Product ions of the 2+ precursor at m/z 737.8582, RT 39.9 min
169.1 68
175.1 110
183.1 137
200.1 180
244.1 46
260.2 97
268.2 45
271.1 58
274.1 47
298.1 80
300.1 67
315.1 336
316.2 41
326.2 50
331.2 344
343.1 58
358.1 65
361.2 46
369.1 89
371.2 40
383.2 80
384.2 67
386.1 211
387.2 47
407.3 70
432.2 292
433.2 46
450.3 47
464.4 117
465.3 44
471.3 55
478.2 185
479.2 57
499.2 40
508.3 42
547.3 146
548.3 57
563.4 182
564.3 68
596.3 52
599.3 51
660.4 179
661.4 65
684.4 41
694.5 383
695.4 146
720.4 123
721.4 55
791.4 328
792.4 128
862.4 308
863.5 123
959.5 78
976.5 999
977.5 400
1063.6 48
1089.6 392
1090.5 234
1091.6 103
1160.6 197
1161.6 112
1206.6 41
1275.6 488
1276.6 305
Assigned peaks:
- y1+, 175.1
- y2+, 361.2
- y3+, 432.2
- y4+, 547.3
- y5+, 660.4
- y6+, 791.4
- y7+, 862.4
- y8+, 976.5
- y9+, 1089.6
- y10+, 1160.6
- y11+, 1275.6
- b2+, 200.1
- b3+, 315.1
- b4+, 386.1
- b5+, 499.2
- b7+, 684.4
- y2-H2O+, 343.1
- y8-NH3+, 959.5
- b2-NH3+, 183.1
- b3-NH3+, 298.1
- b4-NH3+, 369.1
- b6-NH3+, 596.3
- a4+, 358.1
- a5+, 471.3
- b4+ isotope, 387.2
- y3+ isotope, 433.2
- y4+ isotope, 548.3
- y5+ isotope, 661.4
- y6+ isotope, 792.4
- y7+ isotope, 863.5
- y8+ isotope, 977.5
- y9+ isotope, 1090.5
- y10+ isotope, 1161.6
- y11+ isotope, 1276.6
Best hit: AQDAINAMIDAWR
Est. probability: 0.99
Mods: none
Theoretical neutral mass: 1473.7034 Da
Mass error: -1.1 ppm
Share of listed intensity explained: 70%
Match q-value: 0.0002
Neutral mass: 1473.702 Da

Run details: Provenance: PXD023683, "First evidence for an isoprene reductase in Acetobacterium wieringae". Sample details: organism: enrichment culture (Acetobacterium wieringae and Comamonas sp.); material: cells; medium: H2/bicarbonate minimal medium; treatment: no isoprene; time: 10 days. Proteins were subjected to digestion with trypsin. Instrument = Orbitrap Fusion Lumos; fragmentation = HCD. Low-resolution MS/MS; allow 0.5 m/z on fragment masses.